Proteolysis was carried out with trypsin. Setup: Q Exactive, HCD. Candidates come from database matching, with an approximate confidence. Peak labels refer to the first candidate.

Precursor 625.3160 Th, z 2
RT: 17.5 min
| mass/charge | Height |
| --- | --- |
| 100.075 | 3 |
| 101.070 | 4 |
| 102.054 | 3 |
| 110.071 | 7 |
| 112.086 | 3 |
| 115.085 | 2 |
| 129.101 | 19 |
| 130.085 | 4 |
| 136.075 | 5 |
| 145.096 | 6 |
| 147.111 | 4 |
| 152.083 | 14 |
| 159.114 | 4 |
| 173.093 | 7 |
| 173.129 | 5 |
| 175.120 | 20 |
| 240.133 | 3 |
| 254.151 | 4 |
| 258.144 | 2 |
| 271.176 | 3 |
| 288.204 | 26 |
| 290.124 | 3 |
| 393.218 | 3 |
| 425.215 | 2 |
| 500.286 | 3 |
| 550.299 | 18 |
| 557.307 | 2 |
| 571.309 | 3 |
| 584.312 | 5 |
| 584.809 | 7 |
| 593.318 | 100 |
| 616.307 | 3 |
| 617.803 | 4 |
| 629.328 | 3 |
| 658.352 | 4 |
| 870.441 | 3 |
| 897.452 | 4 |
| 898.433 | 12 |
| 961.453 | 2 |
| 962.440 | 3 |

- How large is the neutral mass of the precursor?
  It comes to 1248.617 Da, via (m/z − 1.00728) × 2.

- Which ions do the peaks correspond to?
  175.120 -> y1 +R, 288.204 -> y2 +L, 425.215 -> y6++, 173.093 -> b2 +AT, 557.307 -> b5 +VER, 271.176 -> y2-NH3, 500.286 -> y4-CH4SO, 629.328 -> y5-CH4SO, 393.218 -> y6-CH4SO++, 961.453 -> y7-NH3, 254.151 -> b3-H2O, 898.433 -> b8-CH4SO, 145.096 -> a2, 593.318 -> parent-CH4SO++, 616.307 -> parent-H2O++, 102.054 -> imm(E), 112.086 -> imm(R-NH3)

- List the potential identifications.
  ATVEREM[Oxidation]ELR
Reliability: 99%
Alternatives: none

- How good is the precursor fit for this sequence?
  Using the theoretical m/z of 625.3139, one obtains an error of +3.4 ppm.